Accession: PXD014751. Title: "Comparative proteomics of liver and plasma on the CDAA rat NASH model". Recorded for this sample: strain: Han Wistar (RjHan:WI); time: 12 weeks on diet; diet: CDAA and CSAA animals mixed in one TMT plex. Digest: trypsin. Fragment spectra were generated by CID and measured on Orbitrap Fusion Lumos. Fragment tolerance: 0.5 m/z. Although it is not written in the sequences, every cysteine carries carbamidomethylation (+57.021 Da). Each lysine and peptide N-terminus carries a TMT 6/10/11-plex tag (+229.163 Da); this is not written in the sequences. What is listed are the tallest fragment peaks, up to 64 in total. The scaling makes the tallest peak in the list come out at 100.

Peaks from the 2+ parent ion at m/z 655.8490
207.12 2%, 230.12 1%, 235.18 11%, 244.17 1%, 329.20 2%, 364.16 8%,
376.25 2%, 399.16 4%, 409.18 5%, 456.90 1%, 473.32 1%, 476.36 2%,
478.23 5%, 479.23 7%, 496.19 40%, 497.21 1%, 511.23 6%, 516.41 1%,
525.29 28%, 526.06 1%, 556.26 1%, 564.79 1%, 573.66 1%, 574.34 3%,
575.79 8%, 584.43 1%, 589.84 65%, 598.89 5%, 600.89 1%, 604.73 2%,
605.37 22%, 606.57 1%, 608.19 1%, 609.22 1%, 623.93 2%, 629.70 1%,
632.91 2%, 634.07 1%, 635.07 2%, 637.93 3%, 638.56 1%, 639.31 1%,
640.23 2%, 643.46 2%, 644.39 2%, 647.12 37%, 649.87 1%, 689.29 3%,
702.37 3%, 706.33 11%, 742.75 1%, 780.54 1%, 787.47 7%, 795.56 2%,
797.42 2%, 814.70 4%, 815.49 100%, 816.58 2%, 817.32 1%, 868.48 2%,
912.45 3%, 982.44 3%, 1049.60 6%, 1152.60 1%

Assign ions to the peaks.
399.16 [y3+ +HEN], 496.19 [y4+ +P], 706.33 [y6+ +PL], 982.44 [y8+ +FE], 329.20 [b1+ +V], 605.37 [b3+ +FE], 702.37 [b4+ +P], 815.49 [b5+ +L], 912.45 [b6+ +P], 1049.60 [b7+ +H], 525.29 [b7++], 589.84 [b8++ +E], 478.23 [y4-H2O+], 479.23 [y4-NH3+], 689.29 [y6-NH3+], 409.18 [y7-H2O++], 797.42 [b5-H2O+], 787.47 [a5+], 647.12 [p-H2O++], 497.21 [y4+ 13C], 606.57 [b3+ 13C], 816.58 [b5+ 13C]

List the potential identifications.
- VFEPLPHEN	99%

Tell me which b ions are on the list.
b1, b3, b4, b5, b6, b7 and b8.

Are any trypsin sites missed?
The peptide contains none.